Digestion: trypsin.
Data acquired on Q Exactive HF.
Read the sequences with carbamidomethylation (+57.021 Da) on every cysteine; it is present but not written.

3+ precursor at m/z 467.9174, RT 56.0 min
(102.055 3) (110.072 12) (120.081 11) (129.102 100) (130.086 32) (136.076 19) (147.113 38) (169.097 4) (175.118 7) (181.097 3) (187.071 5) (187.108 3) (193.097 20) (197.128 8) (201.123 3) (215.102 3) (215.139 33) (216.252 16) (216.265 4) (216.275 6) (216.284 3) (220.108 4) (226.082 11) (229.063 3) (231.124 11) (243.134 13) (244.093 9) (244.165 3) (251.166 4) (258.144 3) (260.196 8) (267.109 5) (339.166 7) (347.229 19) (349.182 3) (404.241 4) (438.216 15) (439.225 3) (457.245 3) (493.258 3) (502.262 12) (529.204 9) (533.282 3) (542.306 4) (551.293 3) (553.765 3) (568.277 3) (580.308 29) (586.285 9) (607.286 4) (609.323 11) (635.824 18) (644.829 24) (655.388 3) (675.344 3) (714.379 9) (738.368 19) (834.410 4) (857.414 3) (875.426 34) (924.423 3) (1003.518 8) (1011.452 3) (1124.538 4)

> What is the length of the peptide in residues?
12 residues.

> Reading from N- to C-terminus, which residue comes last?
Residue: lysine (K).

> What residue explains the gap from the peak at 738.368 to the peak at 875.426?
Between the peaks lies a gap of 137.058, matching histidine (H), for which the residue mass is 137.059.

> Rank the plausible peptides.
- IEGVKHEFDSLK	0.99

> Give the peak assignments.
- 102.055: imm(E)
- 110.072: imm(H)
- 120.081: imm(F)
- 129.102: y1-H2O+
- 130.086: y1-NH3+
- 147.113: y1+
- 187.071: internal-EG
- 201.123: internal-SL
- 215.139: a2+
- 243.134: b2+
- 260.196: y2+
- 267.109: internal-HE
- 347.229: y3+
- 438.216: y7++
- 493.258: y8-H2O++
- 502.262: y8++
- 529.204: internal-HEFD
- 580.308: y10++
- 609.323: y5+
- 635.824: y11-H2O++
- 644.829: y11++
- 738.368: y6+
- 857.414: y7-H2O+
- 875.426: y7+
- 1003.518: y8+
- 1124.538: b10-H2O+

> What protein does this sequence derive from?
DNA-directed RNA polymerase subunit alpha (rpoA, B9L6T7, Nautilia profundicola), residues 60 to 71.